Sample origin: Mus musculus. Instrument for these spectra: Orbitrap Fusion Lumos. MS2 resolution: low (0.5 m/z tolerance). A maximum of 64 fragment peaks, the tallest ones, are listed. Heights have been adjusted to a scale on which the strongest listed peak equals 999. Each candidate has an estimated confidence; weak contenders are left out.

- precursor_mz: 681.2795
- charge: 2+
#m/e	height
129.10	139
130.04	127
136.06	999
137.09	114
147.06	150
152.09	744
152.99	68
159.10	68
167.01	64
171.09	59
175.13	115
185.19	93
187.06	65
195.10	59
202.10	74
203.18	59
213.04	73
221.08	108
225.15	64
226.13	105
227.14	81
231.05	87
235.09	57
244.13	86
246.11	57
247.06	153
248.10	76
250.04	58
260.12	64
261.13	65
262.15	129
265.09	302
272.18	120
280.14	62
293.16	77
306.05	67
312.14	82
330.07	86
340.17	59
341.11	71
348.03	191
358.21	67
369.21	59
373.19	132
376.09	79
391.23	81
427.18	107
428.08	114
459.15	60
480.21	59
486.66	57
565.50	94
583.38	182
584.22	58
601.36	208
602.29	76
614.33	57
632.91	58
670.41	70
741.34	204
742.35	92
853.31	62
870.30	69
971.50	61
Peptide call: EYTEAS[Phospho]PLEDK
Confidence: 95%
Modifications: phosphorylation on S6
Formula: C55H85N12O26P
Theoretical neutral mass: 1360.5436 Da
Share of listed intensity explained: 41%
Bond coverage: 5 of 10
Source protein: Intermembrane lipid transfer protein VPS13A (Vps13a, Q5H8C4)
Protein positions: 2576-2586
Precursor neutral mass: 1360.544 Da
Explained peaks: 147.06 (y1), 262.15 (y2), 391.23 (y3), 601.36 (y5), 293.16 (b2), 129.10 (y1-H2O), 244.13 (y2-H2O), 373.19 (y3-H2O), 583.38 (y5-H2O), 670.41 (y6-H3PO4), 741.34 (y7-H3PO4), 870.30 (y8-H3PO4), 376.09 (b3-H2O), 265.09 (a2), 136.06 (imm. Y), 602.29 (y5 isotope), 742.35 (y7-H3PO4 isotope)